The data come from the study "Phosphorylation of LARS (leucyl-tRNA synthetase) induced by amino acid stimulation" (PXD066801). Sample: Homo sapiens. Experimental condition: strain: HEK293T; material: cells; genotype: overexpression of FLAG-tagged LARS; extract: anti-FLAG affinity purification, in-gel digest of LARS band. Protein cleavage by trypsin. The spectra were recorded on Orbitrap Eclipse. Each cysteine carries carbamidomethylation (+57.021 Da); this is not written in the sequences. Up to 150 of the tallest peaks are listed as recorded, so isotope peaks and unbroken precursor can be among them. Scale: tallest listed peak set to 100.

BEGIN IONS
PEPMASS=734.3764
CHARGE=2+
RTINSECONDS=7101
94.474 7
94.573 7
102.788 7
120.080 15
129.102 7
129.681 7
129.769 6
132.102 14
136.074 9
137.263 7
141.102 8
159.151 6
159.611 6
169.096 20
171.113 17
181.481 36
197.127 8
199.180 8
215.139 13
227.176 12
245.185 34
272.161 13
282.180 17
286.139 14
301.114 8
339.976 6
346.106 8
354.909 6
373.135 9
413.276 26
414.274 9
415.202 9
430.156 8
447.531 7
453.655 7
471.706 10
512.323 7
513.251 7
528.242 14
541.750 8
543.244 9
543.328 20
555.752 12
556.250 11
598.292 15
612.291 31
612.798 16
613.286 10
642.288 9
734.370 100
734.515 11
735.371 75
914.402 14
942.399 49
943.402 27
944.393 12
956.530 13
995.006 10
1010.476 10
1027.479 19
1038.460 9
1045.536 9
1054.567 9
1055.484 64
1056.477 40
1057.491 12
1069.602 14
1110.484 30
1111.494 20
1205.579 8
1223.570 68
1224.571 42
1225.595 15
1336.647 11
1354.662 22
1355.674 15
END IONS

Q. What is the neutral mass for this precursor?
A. Mass (neutral) 1466.738 Da, computed as (m/z − 1.00728) × 2.

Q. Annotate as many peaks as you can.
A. 120.080 is Imm-F | 132.102 is y1 | 141.102 is internal PA-CO | 169.096 is internal PA | 171.113 is b2 | 227.176 is y2-H2O | 245.185 is y2 | 282.180 is internal LPA | 286.139 is b3 | 301.114 is internal GDQ | 373.135 is internal DQE | 413.276 is y4 | 430.156 is internal GDQE | 471.706 is b8++ | 528.242 is b9++ | 543.244 is b5 | 612.291 is b11++ | 612.798 is b11++ isotope | 914.402 is a8 | 942.399 is b8 | 943.402 is b8 isotope | 1027.479 is a9 | 1038.460 is b9-NH3 | 1054.567 is y9 | 1055.484 is b9 | 1205.579 is b11-H2O | 1223.570 is b11 | 1224.571 is b11 isotope | 1336.647 is b12 | 1354.662 is y12 | 1355.674 is y12 isotope

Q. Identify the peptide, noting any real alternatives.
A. IGDQEFDHLPALL
Match confidence: very strong

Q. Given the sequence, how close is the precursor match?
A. The calculated m/z is 734.3775, so the error is -1.6 ppm.

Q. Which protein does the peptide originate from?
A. Crk-like protein (CRKL, P46109), residues 73 to 85.

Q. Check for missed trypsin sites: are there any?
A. No, none.